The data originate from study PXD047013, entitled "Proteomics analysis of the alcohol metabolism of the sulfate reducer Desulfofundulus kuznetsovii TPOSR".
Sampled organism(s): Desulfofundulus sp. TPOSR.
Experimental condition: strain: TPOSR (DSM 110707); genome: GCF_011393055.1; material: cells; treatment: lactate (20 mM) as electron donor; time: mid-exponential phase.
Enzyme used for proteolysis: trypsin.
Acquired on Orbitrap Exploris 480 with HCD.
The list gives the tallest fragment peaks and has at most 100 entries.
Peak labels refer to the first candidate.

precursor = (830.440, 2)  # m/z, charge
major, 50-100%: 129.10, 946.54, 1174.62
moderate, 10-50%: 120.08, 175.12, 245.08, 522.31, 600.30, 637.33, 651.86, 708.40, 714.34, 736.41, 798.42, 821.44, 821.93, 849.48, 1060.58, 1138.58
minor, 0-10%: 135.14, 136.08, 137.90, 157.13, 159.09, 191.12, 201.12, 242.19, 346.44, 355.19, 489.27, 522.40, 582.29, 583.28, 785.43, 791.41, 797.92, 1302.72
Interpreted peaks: y1 +R 175.12; y4 +SFI 522.31; y5 +D 637.33; y6 +V 736.41; y7 +I 849.48; y8 +P 946.54; y9 +N 1060.58; y10 +N 1174.62; y11 +K 1302.72; y11++ 651.86; y12++ +I 708.40; b2 +ED 245.08; b5 +IKN 600.30; b6 +N 714.34; b10 1138.58; b5-H2O 582.29; b5-NH3 583.28; precursor-H2O++ 821.44; precursor-NH3++ 821.93; int IK 242.19; Imm-F 120.08
Ranked matches:
  EDIKNNPIVDSFIR	99%
Modified residues: none
Monoisotopic mass: 1658.8628 Da
Share of listed intensity explained: 75%
Cleavages seen: 10 of 13
Source protein: Metal dependent phosphohydrolase (SAMN02745219_01930, A0A1M6H7P5)
Location: 5-18
Measured neutral mass: 1658.865 Da
Peptide ends: one end was not made by the enzyme
Order not shown by the fragments: E1-D2, S11-I13